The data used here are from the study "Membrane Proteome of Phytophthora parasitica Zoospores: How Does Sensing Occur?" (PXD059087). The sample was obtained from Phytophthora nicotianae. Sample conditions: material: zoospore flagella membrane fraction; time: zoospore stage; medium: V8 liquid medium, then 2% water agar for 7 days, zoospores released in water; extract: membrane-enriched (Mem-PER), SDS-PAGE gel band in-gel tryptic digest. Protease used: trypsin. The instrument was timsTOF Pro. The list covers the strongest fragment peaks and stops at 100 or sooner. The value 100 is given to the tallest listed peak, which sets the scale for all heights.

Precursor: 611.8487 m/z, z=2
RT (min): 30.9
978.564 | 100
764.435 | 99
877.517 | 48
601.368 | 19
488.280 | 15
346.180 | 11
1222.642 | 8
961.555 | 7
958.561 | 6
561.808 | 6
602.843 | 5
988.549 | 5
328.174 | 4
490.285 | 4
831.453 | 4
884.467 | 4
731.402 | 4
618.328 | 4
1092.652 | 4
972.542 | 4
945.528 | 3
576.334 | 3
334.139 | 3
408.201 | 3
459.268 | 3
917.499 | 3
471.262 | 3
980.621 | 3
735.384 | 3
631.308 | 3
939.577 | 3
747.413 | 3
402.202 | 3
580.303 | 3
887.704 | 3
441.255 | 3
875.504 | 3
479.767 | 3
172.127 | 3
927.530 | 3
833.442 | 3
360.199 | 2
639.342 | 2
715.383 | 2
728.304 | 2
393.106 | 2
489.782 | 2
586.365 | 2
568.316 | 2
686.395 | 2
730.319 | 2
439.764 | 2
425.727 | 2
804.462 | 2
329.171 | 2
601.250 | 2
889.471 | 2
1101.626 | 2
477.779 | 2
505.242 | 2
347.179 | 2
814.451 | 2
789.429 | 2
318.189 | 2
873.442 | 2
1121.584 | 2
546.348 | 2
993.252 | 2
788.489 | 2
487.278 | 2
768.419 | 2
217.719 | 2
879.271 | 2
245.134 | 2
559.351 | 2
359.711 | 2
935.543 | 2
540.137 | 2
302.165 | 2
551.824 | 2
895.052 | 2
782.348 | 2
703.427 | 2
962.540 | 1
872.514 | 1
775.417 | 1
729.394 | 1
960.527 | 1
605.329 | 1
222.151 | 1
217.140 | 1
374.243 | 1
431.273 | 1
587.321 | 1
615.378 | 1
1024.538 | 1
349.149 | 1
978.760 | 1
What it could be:
1. MITIYINNIK | confident, 99%
Precursor error: +3.0 ppm; Explained intensity: 63%; Bond coverage: 6 of 9; Source protein: NADH dehydrogenase subunit 11 (nad11, A0A222AK80); Residues: 1-10; Stretches of unproven order: M1-I2, N8-K10
Fragment ions: 217.140: a2, 245.134: b2, 318.189: a3, 328.174: b3-H2O, 346.180: b3, 374.243: y3, 431.273: a4, 441.255: b4-H2O, 459.268: b4, 471.262: y4-NH3, 488.280: y4, 489.782: y8^2, 505.242: internal YINN, 601.368: y5, 602.843: precursor-H2O^2, 747.413: y6-NH3, 764.435: y6, 831.453: b7-H2O, 877.517: y7, 978.564: y8